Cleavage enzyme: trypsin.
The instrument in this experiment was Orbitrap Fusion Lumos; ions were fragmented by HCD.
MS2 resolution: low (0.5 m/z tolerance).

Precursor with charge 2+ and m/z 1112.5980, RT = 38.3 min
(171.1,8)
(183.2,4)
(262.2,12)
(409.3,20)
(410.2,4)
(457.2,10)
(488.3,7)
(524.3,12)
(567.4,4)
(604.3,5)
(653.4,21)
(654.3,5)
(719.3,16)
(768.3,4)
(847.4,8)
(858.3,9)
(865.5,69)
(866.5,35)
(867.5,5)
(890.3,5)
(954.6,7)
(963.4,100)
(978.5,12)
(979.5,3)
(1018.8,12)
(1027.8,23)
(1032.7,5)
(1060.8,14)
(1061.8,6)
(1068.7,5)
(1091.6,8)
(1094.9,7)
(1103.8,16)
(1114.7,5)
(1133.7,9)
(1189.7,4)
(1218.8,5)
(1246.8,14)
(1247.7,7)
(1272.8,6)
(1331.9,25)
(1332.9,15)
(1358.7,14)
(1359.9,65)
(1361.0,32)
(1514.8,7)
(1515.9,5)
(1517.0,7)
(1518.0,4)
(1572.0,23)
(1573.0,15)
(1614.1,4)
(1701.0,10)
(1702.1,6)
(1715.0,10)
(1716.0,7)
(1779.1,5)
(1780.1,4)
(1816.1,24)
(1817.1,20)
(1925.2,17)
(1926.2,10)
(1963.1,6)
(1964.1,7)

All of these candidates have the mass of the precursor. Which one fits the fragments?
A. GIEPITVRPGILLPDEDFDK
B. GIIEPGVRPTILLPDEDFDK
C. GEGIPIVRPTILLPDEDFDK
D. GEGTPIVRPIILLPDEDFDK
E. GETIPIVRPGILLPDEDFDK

The peptide is GIEPITVRPGILLPDEDFDK (A).

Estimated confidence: confident, 99%
Peak identities: 171.1 b2; 262.2 y2; 409.3 y3; 410.2 y3 13C; 524.3 y4; 567.4 b11 2+; 653.4 y5; 654.3 y5 13C; 768.3 y6; 847.4 y7-H2O; 858.3 y15 2+; 865.5 y7; 963.4 y17 2+; 978.5 y8; 979.5 y8 13C; 1018.8 y18-H2O 2+; 1027.8 y18 2+; 1091.6 y9; 1103.8 prec-H2O 2+; 1133.7 b11; 1218.8 a12; 1246.8 b12; 1247.7 b12 13C; 1331.9 a13; 1358.7 y12; 1359.9 b13; 1361.0 b13 13C; 1514.8 y13; 1515.9 y13 13C; 1572.0 b15; 1573.0 b15 13C; 1614.1 y14; 1701.0 b16; 1702.1 b16 13C; 1715.0 y15; 1716.0 y15 13C; 1816.1 b17; 1817.1 b17 13C; 1925.2 y17; 1926.2 y17 13C; 1963.1 b18; 1964.1 b18 13C